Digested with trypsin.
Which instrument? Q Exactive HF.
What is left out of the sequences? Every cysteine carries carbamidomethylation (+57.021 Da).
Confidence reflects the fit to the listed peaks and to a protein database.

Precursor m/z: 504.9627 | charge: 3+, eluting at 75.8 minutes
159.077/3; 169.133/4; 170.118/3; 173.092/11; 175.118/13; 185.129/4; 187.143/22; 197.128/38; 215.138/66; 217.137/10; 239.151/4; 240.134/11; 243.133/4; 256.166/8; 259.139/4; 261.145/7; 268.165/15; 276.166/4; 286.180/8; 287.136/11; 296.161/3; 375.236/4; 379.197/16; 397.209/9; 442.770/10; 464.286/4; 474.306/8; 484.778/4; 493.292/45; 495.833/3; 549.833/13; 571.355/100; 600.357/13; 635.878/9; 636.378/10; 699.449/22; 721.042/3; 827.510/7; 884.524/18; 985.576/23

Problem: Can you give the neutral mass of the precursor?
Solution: The neutral mass is 1511.866 Da, from (m/z − 1.00728) × 3.

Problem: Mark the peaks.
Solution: 175.118 (y1+) | 276.166 (y2+) | 375.236 (y3+) | 474.306 (y4+) | 571.355 (y5+) | 286.180 (y5++) | 699.449 (y6+) | 827.510 (y7+) | 884.524 (y8+) | 442.770 (y8++) | 985.576 (y9+) | 493.292 (y9++) | 549.833 (y10++) | 600.357 (y11++) | 635.878 (y12++) | 243.133 (b2+) | 259.139 (y2-NH3+) | 484.778 (y9-NH3++) | 296.161 (b3-H2O+) | 397.209 (b4-H2O+) | 215.138 (a2+) | 159.077 (internal TG) | 169.133 (internal PV-CO) | 173.092 (internal AT) | 185.129 (internal IA) | 197.128 (internal PV) | 287.136 (internal TGQ) | 636.378 (y12++ iso1)

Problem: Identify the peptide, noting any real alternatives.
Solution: EIATITGQKPVVTR, 90%; or ELATITGQKPVVTR, 10%

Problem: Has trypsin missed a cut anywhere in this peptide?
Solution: No, none.

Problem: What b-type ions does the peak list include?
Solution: b2.

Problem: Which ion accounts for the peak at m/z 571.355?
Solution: Ion y5+ is the peak at m/z 571.355: the last 5 residues (PVVTR), charge 1+.